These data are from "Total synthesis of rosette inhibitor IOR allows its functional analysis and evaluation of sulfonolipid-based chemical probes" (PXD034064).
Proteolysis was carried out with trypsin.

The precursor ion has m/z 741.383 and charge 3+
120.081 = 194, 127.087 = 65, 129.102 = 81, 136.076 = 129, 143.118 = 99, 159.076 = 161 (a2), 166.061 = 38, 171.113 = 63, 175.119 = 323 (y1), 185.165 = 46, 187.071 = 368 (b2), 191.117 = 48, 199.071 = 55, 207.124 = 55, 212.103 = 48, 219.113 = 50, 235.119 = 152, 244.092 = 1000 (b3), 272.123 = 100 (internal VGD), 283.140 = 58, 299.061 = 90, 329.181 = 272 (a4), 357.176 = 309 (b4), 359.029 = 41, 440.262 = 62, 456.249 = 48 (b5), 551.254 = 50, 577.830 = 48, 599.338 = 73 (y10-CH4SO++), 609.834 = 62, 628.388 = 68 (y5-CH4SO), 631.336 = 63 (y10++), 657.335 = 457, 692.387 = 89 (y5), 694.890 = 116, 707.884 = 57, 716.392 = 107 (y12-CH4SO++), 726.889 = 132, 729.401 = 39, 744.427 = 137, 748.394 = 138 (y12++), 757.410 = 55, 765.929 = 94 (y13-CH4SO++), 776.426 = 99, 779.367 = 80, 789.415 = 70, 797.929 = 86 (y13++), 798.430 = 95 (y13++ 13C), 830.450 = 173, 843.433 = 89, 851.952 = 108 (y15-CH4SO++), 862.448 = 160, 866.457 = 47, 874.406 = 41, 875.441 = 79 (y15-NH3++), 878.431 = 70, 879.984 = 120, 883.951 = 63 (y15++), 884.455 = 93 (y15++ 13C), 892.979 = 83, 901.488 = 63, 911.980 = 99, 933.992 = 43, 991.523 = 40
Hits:
- DAGLVGDVPHPSK[+43.0058]VDTLM[+15.9949]RR	30%
Precursor neutral mass: 2221.127 Da